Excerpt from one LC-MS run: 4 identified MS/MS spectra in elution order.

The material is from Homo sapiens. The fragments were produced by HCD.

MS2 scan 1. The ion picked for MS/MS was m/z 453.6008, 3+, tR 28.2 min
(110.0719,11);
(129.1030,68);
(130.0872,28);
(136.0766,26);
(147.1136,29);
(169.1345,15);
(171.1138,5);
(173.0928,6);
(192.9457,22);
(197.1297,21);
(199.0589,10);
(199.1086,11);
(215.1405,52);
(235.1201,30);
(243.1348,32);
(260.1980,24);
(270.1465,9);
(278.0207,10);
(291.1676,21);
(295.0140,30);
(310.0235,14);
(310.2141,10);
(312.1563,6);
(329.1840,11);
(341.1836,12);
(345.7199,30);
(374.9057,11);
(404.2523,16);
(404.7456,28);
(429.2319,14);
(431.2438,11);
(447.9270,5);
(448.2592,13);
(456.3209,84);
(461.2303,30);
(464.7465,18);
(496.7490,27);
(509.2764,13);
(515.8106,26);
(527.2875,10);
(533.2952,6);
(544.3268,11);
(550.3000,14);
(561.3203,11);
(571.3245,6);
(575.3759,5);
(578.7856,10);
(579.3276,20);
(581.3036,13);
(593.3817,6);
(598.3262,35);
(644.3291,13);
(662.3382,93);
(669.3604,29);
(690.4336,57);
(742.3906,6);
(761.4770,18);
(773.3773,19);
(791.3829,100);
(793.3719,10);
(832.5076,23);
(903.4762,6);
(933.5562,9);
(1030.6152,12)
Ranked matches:
  KAEPTAAPHPVLK (very strong)
Ions assigned: 110.0719 [H immonium] | 129.1030 [y1-18] | 130.0872 [y1-17] | 147.1136 [y1] | 260.1980 [y2] | 270.1465 [int PTA] | 310.2141 [int PVL] | 312.1563 [b3-17] | 329.1840 [b3] | 341.1836 [int PTAA] | 345.7199 [y6^2] | 431.2438 [int PHPV] | 447.9270 [p-17^3] | 456.3209 [y4] | 509.2764 [b5-18] | 515.8106 [y10^2] | 527.2875 [b5] | 544.3268 [int PHPVL] | 550.3000 [b11^2] | 571.3245 [y11-18^2] | 581.3036 [b6-17] | 593.3817 [y5] | 598.3262 [b6] | 669.3604 [b7] | 690.4336 [y6] | 761.4770 [y7] | 832.5076 [y8] | 903.4762 [b9] | 933.5562 [y9] | 1030.6152 [y10]

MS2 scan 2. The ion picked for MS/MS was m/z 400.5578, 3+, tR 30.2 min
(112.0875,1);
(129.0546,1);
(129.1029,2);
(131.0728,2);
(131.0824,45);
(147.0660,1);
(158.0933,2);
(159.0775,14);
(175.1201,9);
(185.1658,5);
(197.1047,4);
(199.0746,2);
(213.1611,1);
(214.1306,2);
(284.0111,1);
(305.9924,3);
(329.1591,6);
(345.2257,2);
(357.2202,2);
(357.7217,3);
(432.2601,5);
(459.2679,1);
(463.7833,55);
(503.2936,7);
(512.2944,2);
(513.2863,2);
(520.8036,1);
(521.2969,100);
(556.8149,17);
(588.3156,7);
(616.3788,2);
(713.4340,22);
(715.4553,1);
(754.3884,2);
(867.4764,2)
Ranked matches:
  SAN[Deamidated]GRPLASGIR (very strong)
Ions assigned: 112.0875 [R-17 immonium] | 131.0824 [a2] | 158.0933 [y1-17] | 159.0775 [b2] | 175.1201 [y1] | 214.1306 [int GR] | 329.1591 [int N[Deamidated]GR] | 345.2257 [y3] | 357.2202 [y7^2] | 432.2601 [y4] | 463.7833 [y9^2] | 503.2936 [y5] | 512.2944 [y10-18^2] | 521.2969 [y10^2] | 556.8149 [y11^2] | 616.3788 [y6] | 713.4340 [y7]

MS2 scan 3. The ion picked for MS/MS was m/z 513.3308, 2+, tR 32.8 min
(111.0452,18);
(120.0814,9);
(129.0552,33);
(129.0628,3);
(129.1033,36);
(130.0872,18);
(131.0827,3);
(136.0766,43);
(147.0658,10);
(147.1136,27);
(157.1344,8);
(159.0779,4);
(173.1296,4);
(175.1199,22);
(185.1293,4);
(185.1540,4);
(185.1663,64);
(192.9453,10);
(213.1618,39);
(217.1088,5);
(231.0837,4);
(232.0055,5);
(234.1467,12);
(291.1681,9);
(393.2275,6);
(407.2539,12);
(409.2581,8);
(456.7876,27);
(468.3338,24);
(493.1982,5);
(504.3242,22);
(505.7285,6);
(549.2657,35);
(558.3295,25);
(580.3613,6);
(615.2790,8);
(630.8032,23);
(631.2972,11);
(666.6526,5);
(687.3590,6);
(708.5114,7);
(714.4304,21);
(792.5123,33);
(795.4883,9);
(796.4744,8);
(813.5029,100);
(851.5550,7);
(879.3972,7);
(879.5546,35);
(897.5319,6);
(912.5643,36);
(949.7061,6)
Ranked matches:
  LVVRPGLGSK (very strong)
Ions assigned: 129.1033 [y1-18] | 130.0872 [y1-17] | 147.1136 [y1] | 185.1663 [a2] | 213.1618 [b2] | 234.1467 [y2] | 291.1681 [y3] | 407.2539 [y8^2] | 456.7876 [y9^2] | 468.3338 [b4] | 504.3242 [p-18^2] | 558.3295 [y6] | 714.4304 [y7] | 792.5123 [b8] | 795.4883 [y8-18] | 796.4744 [y8-17] | 813.5029 [y8] | 851.5550 [a9] | 879.5546 [b9] | 912.5643 [y9]

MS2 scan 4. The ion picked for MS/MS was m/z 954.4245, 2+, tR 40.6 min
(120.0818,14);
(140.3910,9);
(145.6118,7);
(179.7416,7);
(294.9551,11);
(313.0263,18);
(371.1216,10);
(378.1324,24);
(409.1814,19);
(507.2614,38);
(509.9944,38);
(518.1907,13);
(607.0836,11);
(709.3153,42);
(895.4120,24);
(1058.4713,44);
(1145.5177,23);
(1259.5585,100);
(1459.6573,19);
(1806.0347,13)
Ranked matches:
  FDDASINSYSVSDGSTSR (strong)
Ions assigned: 120.0818 [F immonium] | 378.1324 [b3] | 507.2614 [y5] | 518.1907 [b5-18] | 709.3153 [y7] | 895.4120 [y9] | 1058.4713 [y10] | 1145.5177 [y11] | 1259.5585 [y12] | 1459.6573 [y14]